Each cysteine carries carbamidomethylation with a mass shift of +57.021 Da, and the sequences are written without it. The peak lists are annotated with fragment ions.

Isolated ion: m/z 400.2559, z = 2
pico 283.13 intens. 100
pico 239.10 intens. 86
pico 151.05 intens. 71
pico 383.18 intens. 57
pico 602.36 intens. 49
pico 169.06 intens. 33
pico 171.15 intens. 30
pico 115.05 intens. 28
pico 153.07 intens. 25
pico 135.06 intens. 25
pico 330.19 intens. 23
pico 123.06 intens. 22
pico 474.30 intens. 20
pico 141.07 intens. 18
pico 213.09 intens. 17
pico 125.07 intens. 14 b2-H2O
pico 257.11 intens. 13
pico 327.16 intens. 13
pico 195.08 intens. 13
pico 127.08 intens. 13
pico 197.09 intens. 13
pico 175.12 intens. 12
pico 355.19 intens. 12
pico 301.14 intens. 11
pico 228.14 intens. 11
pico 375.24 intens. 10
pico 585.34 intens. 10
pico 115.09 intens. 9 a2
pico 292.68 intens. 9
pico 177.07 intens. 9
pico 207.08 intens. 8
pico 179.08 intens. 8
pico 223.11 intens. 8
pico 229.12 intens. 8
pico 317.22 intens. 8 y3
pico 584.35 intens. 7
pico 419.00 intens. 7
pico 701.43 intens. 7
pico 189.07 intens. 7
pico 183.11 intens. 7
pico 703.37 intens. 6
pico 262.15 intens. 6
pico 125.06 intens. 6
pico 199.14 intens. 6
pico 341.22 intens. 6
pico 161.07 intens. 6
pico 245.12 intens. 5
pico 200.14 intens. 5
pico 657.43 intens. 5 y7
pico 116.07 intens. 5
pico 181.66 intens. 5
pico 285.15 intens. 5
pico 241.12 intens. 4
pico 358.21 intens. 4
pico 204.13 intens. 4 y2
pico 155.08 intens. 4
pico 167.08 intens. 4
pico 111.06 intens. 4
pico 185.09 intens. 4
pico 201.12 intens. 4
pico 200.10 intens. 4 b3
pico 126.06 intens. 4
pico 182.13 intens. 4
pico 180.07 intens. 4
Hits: {"AAGAVIIGK": 0.90}
Modified residues: none | Chemical formula: C36H66N10O10 | Backbone bonds with an ion: 4 of 8 | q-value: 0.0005 | Observed mass: 798.497 Da | Residues the ladder does not order: A4-I6, G8-K9
Probably mixed in: VVQVLSR (2+, m/z 400.75): y1 175.12, b2 199.14, y2 262.15, y3 375.24, y4 474.30, y5 602.36, y6 701.43

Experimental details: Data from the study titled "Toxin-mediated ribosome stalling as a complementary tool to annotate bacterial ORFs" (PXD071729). Organism of origin: Mycobacterium tuberculosis H37Rv. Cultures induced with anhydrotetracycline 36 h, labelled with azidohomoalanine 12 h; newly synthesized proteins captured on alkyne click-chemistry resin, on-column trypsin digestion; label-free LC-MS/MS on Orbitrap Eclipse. The peptides come from proteins digested with trypsin. Instrument = Orbitrap Eclipse.